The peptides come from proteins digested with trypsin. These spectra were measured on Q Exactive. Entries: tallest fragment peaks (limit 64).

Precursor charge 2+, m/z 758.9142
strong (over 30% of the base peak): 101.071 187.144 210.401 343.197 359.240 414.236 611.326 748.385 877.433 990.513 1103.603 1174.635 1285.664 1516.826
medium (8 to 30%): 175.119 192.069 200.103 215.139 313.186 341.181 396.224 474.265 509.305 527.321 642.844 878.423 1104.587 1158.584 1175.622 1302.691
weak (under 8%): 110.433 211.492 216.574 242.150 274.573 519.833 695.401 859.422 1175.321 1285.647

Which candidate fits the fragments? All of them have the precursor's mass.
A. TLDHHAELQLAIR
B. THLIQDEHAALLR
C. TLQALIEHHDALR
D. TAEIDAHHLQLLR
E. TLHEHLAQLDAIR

Answer: C
Totals of matched b and y ions: 5 for A, 1 for B, 15 for C, 1 for D and 6 for E.

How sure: almost certain
Annotation:
imm(Q): 101.071
y1: 175.119
a2: 187.144
int(QA): 200.103
b2: 215.139
int(LQ): 242.150
int(LQA): 313.186
b3: 343.197
y3: 359.240
b4-18: 396.224
b4: 414.236
y4: 474.265
b5-18: 509.305
b5: 527.321
y5: 611.326
y11-18^2: 642.844
y6: 748.385
y7-18: 859.422
y7: 877.433
y8: 990.513
y9: 1103.603
b10: 1158.584
y10: 1174.635
y11-17: 1285.664
y11: 1302.691
prec: 1516.826